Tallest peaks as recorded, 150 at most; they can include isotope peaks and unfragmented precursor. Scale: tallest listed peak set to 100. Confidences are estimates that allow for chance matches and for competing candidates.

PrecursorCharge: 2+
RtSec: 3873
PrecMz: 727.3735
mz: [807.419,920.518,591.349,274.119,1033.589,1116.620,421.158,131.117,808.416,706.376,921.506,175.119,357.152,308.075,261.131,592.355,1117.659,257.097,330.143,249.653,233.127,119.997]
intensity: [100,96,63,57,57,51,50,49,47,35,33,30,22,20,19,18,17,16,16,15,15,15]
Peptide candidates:
1) LC(cam)M(ox)LLTDTTTIR | almost certain
Precursor error: +0.6 ppm | Explained intensity: 74% | Bond coverage: 7 of 11 | Protein's organism: Streptococcus pneumoniae | Stretches of unproven order: L1-C2, T8-I11
Fragment ions: 807.42 y7+, 920.52 y8+, 591.35 y5+, 274.12 b2+, 1033.59 y9+, 1116.62 y10-CH4SO+, 421.16 b3+, 808.42 y7+ isotope, 706.38 y6+, 175.12 y1+, 308.08 internal C(cam)M(ox), 592.36 y5+ isotope

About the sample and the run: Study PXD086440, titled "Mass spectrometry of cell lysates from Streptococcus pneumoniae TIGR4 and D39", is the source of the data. The study's record names Streptococcus pneumoniae TIGR4 and Streptococcus pneumoniae D39. Digest: trypsin. Acquisition was done on Q Exactive HF.